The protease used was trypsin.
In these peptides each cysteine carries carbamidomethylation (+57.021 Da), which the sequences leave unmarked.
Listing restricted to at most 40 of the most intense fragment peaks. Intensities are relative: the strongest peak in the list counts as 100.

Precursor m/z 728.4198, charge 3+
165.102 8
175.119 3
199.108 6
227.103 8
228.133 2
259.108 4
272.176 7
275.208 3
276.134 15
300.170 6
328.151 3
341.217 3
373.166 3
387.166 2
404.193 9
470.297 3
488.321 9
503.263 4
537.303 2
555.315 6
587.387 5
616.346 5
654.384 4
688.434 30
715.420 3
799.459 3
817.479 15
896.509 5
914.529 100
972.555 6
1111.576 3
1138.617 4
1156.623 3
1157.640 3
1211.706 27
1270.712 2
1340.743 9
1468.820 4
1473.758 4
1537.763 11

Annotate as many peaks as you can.
- 175.119: y(1)
- 488.321: y(4)
- 587.387: y(5)
- 688.434: y(6)
- 817.479: y(7)
- 914.529: y(8)
- 1211.706: y(11)
- 1340.743: y(12)
- 1468.820: y(13)
- 276.134: b(2)
- 404.193: b(3)
- 503.263: b(4)
- 616.346: b(5)
- 715.420: b(6)
- 972.555: b(8)
- 1156.623: b(10)
- 799.459: y(7)-H2O
- 896.509: y(8)-H2O
- 259.108: b(2)-NH3
- 387.166: b(3)-NH3
- 1138.617: b(10)-H2O
- 199.108: internal EP-CO
- 227.103: internal EP
- 228.133: internal QV
- 328.151: internal PET
- 341.217: internal QVL
- 470.297: internal LVKE

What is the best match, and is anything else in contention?
FQQVLVKEPSIPETVSILR
Assignment confidence: 0.99

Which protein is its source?
Clp R domain-containing protein (SMACR_08097, A0A8S8ZQW4), residues 352 to 370.